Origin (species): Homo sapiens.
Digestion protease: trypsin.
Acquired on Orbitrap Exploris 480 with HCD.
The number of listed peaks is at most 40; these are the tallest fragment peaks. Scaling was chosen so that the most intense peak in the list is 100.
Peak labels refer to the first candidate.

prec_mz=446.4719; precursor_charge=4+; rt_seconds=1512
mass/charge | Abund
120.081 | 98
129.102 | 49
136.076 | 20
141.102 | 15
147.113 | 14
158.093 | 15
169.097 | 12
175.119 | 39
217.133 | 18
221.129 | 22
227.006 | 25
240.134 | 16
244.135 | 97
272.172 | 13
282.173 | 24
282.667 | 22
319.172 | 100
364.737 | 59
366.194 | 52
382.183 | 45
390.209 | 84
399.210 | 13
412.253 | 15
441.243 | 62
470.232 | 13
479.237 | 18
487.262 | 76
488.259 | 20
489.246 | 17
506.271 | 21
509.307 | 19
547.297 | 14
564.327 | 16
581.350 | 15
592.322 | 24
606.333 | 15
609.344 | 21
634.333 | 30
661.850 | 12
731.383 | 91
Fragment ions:
mz,ion
319.172,y3
120.081,imm(F)
244.135,y5²⁺
390.209,y4
487.262,y5
175.119,y1
479.237,b8-H2O²⁺
240.134,b2-H2O
158.093,y1-NH3
141.102,internal PA-CO
470.232,y5-NH3
169.097,internal PA
Candidates, best first: {"EKDKEPFTFSSPASGR": "fairly high, 90%"}
Modified residues: none
Calculated mass: 1781.8584 Da
Error: +0.0 ppm
Bond coverage: 4 of 15
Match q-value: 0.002
From protein: Transcription initiation factor TFIID subunit 2 (TAF2, Q6P1X5)
Residues: 1175-1190
Residues whose order the peaks leave open: E1-S11, S14-G15